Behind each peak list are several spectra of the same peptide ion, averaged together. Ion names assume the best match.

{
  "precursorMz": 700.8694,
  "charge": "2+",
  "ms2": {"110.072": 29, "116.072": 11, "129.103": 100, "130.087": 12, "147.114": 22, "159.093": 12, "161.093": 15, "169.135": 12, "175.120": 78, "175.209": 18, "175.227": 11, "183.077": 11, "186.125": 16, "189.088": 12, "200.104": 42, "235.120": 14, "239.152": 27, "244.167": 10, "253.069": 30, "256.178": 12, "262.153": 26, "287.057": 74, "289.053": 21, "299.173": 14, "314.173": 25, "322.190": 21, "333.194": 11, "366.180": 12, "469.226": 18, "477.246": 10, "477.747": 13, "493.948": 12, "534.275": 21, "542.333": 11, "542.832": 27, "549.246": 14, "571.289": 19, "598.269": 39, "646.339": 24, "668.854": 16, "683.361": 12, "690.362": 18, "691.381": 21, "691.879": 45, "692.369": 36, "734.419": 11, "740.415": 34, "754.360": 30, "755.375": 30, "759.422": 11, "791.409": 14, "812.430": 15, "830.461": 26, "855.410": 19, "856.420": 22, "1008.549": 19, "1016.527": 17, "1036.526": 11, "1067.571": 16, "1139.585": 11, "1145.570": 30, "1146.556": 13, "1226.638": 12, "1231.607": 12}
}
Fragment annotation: 175.120 [y1 +R], 262.153 [y2 +S], 646.339 [y6], 759.422 [y7 +L], 830.461 [y8 +A], 1016.527 [y10 +GE], 1145.570 [y11 +E], 256.178 [b2 +VR], 571.289 [b5 +EGE], 812.430 [b8 +ALG], 1008.549 [b10 +PV], 1226.638 [b12 +MS], 239.152 [b2-NH3], 314.173 [int. EAL], 1146.556 [y11 isotope]
Peptide: VREGEALGPVMSR - 99%
Modified residues: none
Molecular formula: C58H101N19O19S
Theoretical neutral mass: 1399.7242 Da
Source protein: Inosine/xanthosine triphosphatase (yjjX, P39411)
Residues the ladder does not order: V1-R2, G4-E5, P9-V10

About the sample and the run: The specimen is from Escherichia coli. The technique used to fragment the peptides was HCD.